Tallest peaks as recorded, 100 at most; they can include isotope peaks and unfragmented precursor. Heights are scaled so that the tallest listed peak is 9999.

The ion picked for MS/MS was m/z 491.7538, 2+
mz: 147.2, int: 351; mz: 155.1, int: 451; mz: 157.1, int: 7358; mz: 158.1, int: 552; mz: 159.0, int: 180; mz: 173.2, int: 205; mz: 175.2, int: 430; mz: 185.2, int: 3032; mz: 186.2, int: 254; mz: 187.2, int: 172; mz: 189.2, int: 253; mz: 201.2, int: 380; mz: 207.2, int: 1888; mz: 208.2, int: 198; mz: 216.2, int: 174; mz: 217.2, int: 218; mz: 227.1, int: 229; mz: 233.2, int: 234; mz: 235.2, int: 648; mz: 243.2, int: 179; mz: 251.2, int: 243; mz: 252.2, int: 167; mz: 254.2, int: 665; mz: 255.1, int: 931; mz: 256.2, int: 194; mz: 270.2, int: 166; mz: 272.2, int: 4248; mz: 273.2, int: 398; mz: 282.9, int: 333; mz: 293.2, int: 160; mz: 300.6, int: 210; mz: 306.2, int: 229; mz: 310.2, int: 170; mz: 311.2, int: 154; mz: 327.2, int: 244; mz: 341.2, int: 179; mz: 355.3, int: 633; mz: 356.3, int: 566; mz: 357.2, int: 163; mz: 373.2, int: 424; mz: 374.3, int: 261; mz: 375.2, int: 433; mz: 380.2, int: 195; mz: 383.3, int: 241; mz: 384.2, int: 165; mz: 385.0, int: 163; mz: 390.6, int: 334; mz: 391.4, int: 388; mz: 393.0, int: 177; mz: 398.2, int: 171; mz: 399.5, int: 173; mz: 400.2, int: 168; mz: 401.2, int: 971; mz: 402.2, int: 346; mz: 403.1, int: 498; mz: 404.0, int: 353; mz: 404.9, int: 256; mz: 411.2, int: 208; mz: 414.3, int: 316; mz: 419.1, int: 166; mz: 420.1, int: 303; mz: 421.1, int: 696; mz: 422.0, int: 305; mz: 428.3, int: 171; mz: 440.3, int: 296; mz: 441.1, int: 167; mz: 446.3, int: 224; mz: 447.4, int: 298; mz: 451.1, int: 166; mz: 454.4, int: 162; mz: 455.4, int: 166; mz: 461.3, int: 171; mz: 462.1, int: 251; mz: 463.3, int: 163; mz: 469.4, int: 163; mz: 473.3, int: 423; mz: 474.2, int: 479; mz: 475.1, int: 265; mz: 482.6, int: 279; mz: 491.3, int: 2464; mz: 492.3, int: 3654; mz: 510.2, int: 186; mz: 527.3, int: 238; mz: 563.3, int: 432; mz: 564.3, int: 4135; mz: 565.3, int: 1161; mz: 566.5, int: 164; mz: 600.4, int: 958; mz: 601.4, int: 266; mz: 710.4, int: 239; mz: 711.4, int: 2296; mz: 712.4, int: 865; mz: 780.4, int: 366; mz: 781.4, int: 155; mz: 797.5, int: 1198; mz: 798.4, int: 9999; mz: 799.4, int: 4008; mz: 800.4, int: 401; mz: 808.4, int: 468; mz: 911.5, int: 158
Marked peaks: 798.4 (y6) | 157.1 (a2) | 272.2 (y2 or b3) | 564.3 (y4) | 799.4 (y6 13C) | 185.2 (b2) | 711.4 (y5 or b6) | 565.3 (y4 13C) | 401.2 (y3) | 255.1 (y2-NH3 or b3-NH3) | 808.4 (b7) | 175.2 (y1) | 402.2 (y3 13C) | 383.3 (y3-H2O)
Best hit: ALSFYQ(+0.98)PR
Match probability: 65%
Neutral mass: 981.493 Da

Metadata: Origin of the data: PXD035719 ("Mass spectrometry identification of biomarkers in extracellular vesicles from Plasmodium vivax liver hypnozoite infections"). Recorded for this sample: material: plasma extracellular vesicles. Proteins were digested with trypsin. These are HCD spectra acquired on Orbitrap Fusion Lumos. Fragments were measured at unit resolution, so match them within 0.5 m/z.